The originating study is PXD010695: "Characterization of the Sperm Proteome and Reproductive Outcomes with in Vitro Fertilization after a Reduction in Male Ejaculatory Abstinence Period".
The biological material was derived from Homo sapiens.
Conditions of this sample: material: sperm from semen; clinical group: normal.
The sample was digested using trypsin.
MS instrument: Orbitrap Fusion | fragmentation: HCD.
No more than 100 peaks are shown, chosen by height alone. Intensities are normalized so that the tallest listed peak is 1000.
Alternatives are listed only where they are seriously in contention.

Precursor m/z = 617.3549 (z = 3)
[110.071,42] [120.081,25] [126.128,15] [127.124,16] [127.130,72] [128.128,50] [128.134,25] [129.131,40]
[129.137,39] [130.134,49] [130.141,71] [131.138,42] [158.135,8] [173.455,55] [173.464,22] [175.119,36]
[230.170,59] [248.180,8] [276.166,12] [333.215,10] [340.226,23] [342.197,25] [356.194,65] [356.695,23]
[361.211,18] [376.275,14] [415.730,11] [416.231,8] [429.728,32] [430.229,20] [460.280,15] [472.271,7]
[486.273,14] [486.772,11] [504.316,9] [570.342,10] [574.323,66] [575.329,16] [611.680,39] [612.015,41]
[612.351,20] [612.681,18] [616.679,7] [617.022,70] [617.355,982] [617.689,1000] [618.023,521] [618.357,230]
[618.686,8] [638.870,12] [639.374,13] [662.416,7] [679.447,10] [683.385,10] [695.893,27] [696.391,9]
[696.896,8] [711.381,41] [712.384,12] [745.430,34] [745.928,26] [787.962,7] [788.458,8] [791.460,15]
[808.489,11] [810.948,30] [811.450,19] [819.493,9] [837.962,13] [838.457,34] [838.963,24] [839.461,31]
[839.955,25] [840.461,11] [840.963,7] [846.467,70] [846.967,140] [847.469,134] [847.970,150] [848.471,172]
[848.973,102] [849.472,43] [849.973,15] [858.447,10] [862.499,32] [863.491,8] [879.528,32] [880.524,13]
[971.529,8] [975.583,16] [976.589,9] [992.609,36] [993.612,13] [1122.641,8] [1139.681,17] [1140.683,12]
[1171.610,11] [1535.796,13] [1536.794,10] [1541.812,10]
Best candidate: [+229.1629]-MVNHFIAEFK[+229.1629]R, 0.99
Modifications: a TMT 6/10/11-plex tag on the N-terminus and a TMT 6/10/11-plex tag on K10
Elemental formula: C80[13C]8H138N20[15N]2O19S
Theoretical neutral mass: 1849.0438 Da
Mass error: -0.5 ppm
Backbone bonds with an ion: 9 of 10
Order not shown by the fragments: F9-K10
Fragment ions: 110.071 imm(H) | 120.081 imm(F) | 126.128 tag reporter | 127.124 tag reporter | 127.130 tag reporter | 128.128 tag reporter | 128.134 tag reporter | 129.131 tag reporter | 129.137 tag reporter | 130.134 tag reporter | 130.141 tag reporter | 131.138 tag reporter | 175.119 y1 | 230.170 cleaved tag | 333.215 a1 | 340.226 y3++ | 356.194 b4++ | 356.695 b4++ isotope | 361.211 b1 | 429.728 b5++ | 430.229 b5++ isotope | 460.280 b2 | 486.273 b6++ | 486.772 b6++ isotope | 570.342 y7++ | 574.323 b3 | 575.329 b3 isotope | 611.680 parent-NH3+++ | 612.015 parent-NH3+++ isotope | 612.351 parent-NH3+++ 2nd isotope | 612.681 parent-NH3+++ 3rd isotope | 617.355 parent+++ | 617.689 parent+++ isotope | 618.023 parent+++ 2nd isotope | 618.357 parent+++ 3rd isotope | 638.870 y8++ | 639.374 y8++ isotope | 662.416 y3-NH3 | 679.447 y3 | 683.385 a4 | 695.893 y9++ | 696.391 y9++ isotope | 696.896 y9++ 2nd isotope | 711.381 b4 | 712.384 b4 isotope | 745.430 y10++ | 745.928 y10++ isotope | 791.460 y4-NH3 | 808.489 y4 | 858.447 b5 | 862.499 y5-NH3 | 879.528 y5 | 880.524 y5 isotope | 971.529 b6 | 975.583 y6-NH3 | 976.589 y6-NH3 isotope | 992.609 y6 | 993.612 y6 isotope | 1122.641 y7-NH3 | 1139.681 y7 | 1140.683 y7 isotope | 1171.610 b8